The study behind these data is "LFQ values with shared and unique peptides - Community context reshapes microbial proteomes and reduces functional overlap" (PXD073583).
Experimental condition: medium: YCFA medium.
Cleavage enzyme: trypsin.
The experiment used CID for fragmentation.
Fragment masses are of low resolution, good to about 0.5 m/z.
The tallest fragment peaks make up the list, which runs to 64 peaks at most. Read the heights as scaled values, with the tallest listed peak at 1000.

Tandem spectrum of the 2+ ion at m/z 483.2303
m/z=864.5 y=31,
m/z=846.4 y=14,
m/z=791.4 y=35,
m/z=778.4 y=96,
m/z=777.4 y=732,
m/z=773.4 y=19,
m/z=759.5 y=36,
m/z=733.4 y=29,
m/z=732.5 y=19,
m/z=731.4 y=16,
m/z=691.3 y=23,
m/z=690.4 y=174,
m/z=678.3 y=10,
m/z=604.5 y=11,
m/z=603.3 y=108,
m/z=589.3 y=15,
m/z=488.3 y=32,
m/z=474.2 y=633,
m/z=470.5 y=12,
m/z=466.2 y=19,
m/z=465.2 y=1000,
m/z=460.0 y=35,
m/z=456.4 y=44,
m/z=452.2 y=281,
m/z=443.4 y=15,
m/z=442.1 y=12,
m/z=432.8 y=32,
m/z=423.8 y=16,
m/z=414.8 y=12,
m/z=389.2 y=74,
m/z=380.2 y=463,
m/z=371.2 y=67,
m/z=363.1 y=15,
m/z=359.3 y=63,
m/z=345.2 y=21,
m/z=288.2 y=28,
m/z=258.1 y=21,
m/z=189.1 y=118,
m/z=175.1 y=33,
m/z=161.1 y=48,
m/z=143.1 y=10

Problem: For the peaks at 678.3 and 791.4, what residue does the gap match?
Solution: That is a gap of 113.1, so it matches leucine or isoleucine (L/I) (residue mass 113.1).

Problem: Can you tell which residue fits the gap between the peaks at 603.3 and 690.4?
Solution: Observed difference: 87.1. Matching residue: serine (S). Residue mass: 87.0.

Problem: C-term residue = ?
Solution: Arginine, written R.

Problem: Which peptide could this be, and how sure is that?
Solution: TSSSDEALR - secure

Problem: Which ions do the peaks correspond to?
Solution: {"175.1": "y1", "288.2": "y2", "359.3": "y3", "488.3": "y4", "603.3": "y5", "690.4": "y6", "777.4": "y7", "389.2": "y7++", "864.5": "y8", "432.8": "y8++", "189.1": "b2", "678.3": "b7", "791.4": "b8", "759.5": "y7-H2O", "380.2": "y7-H2O++", "258.1": "b3-H2O", "345.2": "b4-H2O", "589.3": "b6-H2O", "773.4": "b8-H2O", "161.1": "a2", "474.2": "precursor-H2O++", "604.5": "y5 isotope", "691.3": "y6 isotope", "778.4": "y7 isotope"}

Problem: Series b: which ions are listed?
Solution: b2, b7 and b8.

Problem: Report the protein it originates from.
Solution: Large ribosomal subunit assembly factor BipA (bipA, A0A1M6AWE5, Butyrivibrio fibrisolvens), residues 553 to 561.

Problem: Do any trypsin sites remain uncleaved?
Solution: None.

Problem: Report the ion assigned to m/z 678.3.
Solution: That's b7 at m/z 678.3, in other words the first 7 residues (TSSSDEA), charge 1+.